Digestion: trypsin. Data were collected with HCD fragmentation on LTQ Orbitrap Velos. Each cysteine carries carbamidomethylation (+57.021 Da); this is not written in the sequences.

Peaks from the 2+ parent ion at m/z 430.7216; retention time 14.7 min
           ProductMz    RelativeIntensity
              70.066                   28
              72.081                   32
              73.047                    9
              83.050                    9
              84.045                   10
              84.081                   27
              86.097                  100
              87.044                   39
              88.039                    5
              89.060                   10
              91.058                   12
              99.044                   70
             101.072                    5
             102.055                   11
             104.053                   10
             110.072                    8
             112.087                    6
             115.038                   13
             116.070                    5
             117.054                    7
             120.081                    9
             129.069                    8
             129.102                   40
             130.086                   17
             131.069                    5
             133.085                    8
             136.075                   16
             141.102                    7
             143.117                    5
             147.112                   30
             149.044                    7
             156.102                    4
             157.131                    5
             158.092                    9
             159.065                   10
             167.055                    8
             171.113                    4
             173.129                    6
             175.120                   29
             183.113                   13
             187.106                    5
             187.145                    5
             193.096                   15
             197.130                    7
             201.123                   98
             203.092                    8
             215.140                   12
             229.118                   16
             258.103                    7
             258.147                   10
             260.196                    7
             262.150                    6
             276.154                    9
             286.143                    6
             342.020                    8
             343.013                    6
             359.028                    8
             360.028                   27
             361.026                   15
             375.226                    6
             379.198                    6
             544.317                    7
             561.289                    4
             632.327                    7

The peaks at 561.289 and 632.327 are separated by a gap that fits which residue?
Observed difference: 71.038. Matching residue: alanine (A). Residue mass: 71.037.

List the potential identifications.
DLAGEVEK
Conf.: secure, 98%

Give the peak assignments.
[(72.081, "imm V"), (84.045, "imm E-18"), (84.081, "imm K-17"), (86.097, "imm L/I"), (88.039, "a1"), (102.055, "imm E"), (129.102, "y1-18"), (130.086, "y1-17"), (147.112, "y1"), (201.123, "a2"), (229.118, "b2"), (258.147, "y2-18"), (276.154, "y2"), (375.226, "y3"), (561.289, "y5"), (632.327, "y6")]

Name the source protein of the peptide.
AP-1 complex subunit gamma-1 (Ap1g1, P22892), residues 137 to 144.

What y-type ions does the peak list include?
y1, y2, y3, y5 and y6.

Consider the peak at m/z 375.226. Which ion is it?
The signal at m/z 375.226 is annotated y3: the last 3 residues (VEK), charge 1+.